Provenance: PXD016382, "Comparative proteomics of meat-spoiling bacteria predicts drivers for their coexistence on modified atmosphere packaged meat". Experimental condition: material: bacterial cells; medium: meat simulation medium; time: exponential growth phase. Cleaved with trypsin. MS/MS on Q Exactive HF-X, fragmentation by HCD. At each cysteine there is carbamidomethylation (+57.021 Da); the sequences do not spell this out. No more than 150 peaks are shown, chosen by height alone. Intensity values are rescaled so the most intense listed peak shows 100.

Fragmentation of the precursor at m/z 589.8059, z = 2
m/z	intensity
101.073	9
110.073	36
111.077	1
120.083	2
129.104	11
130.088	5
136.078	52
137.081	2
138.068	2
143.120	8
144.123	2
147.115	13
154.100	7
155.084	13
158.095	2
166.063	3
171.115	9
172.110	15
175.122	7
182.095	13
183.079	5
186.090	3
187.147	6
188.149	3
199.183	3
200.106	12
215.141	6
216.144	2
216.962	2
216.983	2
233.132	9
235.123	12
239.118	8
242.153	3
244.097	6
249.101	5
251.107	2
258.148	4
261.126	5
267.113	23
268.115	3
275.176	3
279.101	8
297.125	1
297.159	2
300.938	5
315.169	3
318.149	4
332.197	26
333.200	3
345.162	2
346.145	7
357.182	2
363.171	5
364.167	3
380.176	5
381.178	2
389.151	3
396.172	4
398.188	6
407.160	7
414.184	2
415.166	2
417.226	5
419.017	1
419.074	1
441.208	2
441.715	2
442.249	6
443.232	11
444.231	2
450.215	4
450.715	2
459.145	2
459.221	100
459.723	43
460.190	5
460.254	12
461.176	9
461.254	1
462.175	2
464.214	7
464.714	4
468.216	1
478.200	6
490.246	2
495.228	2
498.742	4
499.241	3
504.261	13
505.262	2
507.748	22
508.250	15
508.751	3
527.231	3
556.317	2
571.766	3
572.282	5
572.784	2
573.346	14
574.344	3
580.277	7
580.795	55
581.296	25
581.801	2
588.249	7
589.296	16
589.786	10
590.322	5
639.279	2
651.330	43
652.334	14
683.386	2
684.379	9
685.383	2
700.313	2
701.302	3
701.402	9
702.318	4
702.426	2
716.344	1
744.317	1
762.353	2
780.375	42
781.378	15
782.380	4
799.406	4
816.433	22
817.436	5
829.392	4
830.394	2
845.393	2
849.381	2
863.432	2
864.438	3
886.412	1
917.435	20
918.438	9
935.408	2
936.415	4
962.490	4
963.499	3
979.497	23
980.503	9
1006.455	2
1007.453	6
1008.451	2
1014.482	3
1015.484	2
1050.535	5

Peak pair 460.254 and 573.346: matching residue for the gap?
Taking the difference yields 113.092, in agreement with leucine or isoleucine (L/I), residue mass 113.084.

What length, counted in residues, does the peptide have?
Length: 10 residues.

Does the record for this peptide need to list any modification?
No, none to report.

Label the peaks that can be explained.
m/z 147.12: y1
m/z 275.18: y2
m/z 332.20: y3
m/z 460.25: y4
m/z 573.35: y5
m/z 701.40: y6
m/z 816.43: y7
m/z 979.50: y8
m/z 1050.54: y9
m/z 200.11: b2
m/z 363.17: b3
m/z 478.20: b4
m/z 129.10: y1-H2O
m/z 130.09: y1-NH3
m/z 258.15: y2-NH3
m/z 315.17: y3-NH3
m/z 442.25: y4-H2O
m/z 443.23: y4-NH3
m/z 556.32: y5-NH3
m/z 684.38: y6-NH3
m/z 799.41: y7-NH3
m/z 182.10: b2-H2O
m/z 183.08: b2-NH3
m/z 345.16: b3-H2O
m/z 346.15: b3-NH3
m/z 460.19: b4-H2O
m/z 461.18: b4-NH3
m/z 702.32: b6-NH3
m/z 829.39: b7-H2O
m/z 886.41: b8-H2O
m/z 1014.48: b9-H2O
m/z 101.07: a1
m/z 172.11: a2
m/z 580.80: prec-H2O++
m/z 357.18: DQI internal
m/z 407.16: YDQ internal
m/z 136.08: immonium Y
m/z 137.08: immonium Y 13C
m/z 333.20: y3 13C
m/z 444.23: y4-NH3 13C
m/z 461.25: y4 13C
m/z 462.18: b4-NH3 13C
m/z 574.34: y5 13C
m/z 581.30: prec-H2O++ 13C
m/z 581.80: prec-H2O++ 13C2
m/z 685.38: y6-NH3 13C
m/z 817.44: y7 13C
m/z 830.39: b7-H2O 13C
m/z 980.50: y8 13C
m/z 1015.48: b9-H2O 13C

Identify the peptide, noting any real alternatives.
QAYDQIQGQK, 90%

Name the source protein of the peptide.
Penicillin-binding protein (CKN69_01585, A0A7Z8D0D1, Carnobacterium divergens), residues 358 to 367 (shared; other genes: 1).

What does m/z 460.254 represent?
m/z 460.254, ion y4, the last 4 residues (QGQK), charge 1+.